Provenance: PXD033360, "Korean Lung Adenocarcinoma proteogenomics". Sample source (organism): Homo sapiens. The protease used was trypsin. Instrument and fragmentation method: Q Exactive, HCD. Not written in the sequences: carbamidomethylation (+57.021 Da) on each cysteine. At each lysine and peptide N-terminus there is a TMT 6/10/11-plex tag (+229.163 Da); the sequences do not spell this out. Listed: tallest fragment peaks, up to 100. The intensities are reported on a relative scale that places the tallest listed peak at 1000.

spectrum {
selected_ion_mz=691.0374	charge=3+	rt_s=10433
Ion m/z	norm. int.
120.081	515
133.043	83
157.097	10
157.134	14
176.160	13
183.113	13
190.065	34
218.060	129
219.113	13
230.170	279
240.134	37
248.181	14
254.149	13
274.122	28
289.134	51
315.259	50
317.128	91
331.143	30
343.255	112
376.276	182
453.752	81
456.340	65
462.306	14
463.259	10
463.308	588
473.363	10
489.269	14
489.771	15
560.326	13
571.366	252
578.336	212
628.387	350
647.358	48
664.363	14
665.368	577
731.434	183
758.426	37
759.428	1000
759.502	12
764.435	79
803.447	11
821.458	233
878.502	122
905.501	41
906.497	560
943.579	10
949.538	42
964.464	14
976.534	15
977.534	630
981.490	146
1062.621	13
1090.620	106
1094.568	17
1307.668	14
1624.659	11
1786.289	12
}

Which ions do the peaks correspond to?
376.28 (y_1+ +K) | 463.31 (y_2+ +S) | 578.34 (y_3+ +D) | 665.37 (y_4+ +S) | 764.44 (y_5+ +V) | 821.46 (y_6+ +G) | 981.49 (y_7+ +C) | 1094.57 (y_8+ +I) | 343.26 (b_1+ +I) | 456.34 (b_2+ +L) | 571.37 (b_3+ +D) | 628.39 (b_4+ +G) | 759.43 (b_5+ +M) | 906.50 (b_6+ +F) | 977.53 (b_7+ +A) | 1090.62 (b_8+ +I) | 1307.67 (b_10+ +CG) | 560.33 (y_3-H2O+) | 647.36 (y_4-H2O+) | 803.45 (y_6-H2O+) | 964.46 (y_7-NH3+) | 315.26 (a_1+) | 731.43 (a_5+) | 878.50 (a_6+) | 949.54 (a_7+) | 1062.62 (a_8+) | 157.10 (int(GV)) | 190.07 (int(CG-CO)) | 218.06 (int(CG)) | 219.11 (int(FA)) | 274.12 (int(IC)) | 317.13 (int(CGV)) | 331.14 (int(ICG)) | 120.08 (imm. F) | 133.04 (imm. C(cam)) | 230.17 (intact tag)

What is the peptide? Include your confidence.
ILDGMFAICGVSDSK, probability 0.99

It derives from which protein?
Histidine--tRNA ligase, cytoplasmic (HARS1, P12081), residues 216 to 230.

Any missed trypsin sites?
No, none.